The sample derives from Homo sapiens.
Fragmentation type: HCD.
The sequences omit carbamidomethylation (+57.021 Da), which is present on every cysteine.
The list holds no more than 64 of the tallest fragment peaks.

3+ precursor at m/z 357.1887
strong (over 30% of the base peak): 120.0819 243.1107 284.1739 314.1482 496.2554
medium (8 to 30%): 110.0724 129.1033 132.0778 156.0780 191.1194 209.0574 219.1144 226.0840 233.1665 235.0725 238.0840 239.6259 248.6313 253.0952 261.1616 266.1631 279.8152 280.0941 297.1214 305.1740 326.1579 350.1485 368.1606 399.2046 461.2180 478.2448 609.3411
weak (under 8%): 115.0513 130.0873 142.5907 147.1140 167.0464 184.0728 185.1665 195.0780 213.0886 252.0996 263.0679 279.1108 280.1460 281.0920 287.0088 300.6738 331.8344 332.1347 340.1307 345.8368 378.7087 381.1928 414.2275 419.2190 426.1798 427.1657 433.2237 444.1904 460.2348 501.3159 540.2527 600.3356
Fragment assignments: 147.1140 (y1 +K); 284.1739 (y2 +H); 142.5907 (y2^2); 399.2046 (y3 +D); 496.2554 (y4 +P); 248.6313 (y4^2); 609.3411 (y5 +L); 305.1740 (y5^2); 378.7087 (y6^2 +F); 414.2275 (y7^2 +A); 243.1107 (b2 +NQ); 314.1482 (b3 +A); 461.2180 (b4 +F); 129.1033 (y1-H2O); 130.0873 (y1-NH3); 266.1631 (y2-H2O); 381.1928 (y3-H2O); 478.2448 (y4-H2O); 239.6259 (y4-H2O^2); 226.0840 (b2-NH3); 297.1214 (b3-NH3); 444.1904 (b4-NH3); 433.2237 (a4); 191.1194 (int(AF-CO)); 213.0886 (int(PD)); 219.1144 (int(AF)); 233.1665 (int(FL-CO)); 253.0952 (int(DH)); 261.1616 (int(FL)); 350.1485 (int(PDH)); 110.0724 (imm H); 120.0819 (imm F)
Best hit: NQAFLPDHK
Match confidence: secure, 99%
PTMs: none; Chemical formula: C48H72N14O14; Error: +8.4 ppm; Protein: Cadherin-related family member 5 (CDHR5, Q9HBB8); Residues: 715-723; Taxon: Homo sapiens